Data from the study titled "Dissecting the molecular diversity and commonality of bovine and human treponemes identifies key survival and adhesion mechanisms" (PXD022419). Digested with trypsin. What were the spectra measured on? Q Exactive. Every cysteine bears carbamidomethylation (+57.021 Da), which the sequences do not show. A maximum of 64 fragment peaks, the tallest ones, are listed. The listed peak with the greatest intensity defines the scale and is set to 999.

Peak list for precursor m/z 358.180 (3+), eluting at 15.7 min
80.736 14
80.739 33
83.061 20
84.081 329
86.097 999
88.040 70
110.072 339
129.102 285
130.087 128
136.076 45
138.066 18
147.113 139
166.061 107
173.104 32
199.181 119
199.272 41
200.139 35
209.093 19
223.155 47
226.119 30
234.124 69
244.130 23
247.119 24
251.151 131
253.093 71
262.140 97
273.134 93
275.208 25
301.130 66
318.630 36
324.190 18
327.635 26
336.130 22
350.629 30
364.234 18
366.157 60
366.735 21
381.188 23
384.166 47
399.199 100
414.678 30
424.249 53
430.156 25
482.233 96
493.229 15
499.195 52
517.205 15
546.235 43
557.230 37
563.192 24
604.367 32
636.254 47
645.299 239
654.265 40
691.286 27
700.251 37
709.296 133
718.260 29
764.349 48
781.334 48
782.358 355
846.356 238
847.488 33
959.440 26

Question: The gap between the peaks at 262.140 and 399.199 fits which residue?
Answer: That is a gap of 137.059, so it matches histidine (H) (residue mass 137.059).

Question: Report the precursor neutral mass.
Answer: First m/z − 1.00728, then × 3: 1071.518 Da.

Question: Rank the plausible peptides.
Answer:
1) IIHYM[Oxidation]HDK [very high]

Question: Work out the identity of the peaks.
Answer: 147.113 [y1], 262.140 [y2], 399.199 [y3], 546.235 [y4], 709.296 [y5], 846.356 [y6], 959.440 [y7], 364.234 [b3], 129.102 [y1-18], 130.087 [y1-17], 244.130 [y2-18], 381.188 [y3-18], 482.233 [y4-64], 645.299 [y5-64], 691.286 [y5-18], 782.358 [y6-64], 414.678 [y6-18^2], 199.181 [a2], 223.155 [int(IH-28)], 251.151 [int(IH)], 253.093 [int(HD)], 273.134 [int(HY-28)], 301.130 [int(HY)], 563.192 [int(YM[Oxidation]HD)], 84.081 [imm(K-17)], 86.097 [imm(L/I)], 88.040 [imm(D)], 110.072 [imm(H)], 136.076 [imm(Y)]

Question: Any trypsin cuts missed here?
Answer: None were missed.

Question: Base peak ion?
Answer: Ion: imm(L/I). m/z: 86.097. Corresponds to the immonium ion of leucine or isoleucine.

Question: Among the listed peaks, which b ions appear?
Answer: b3.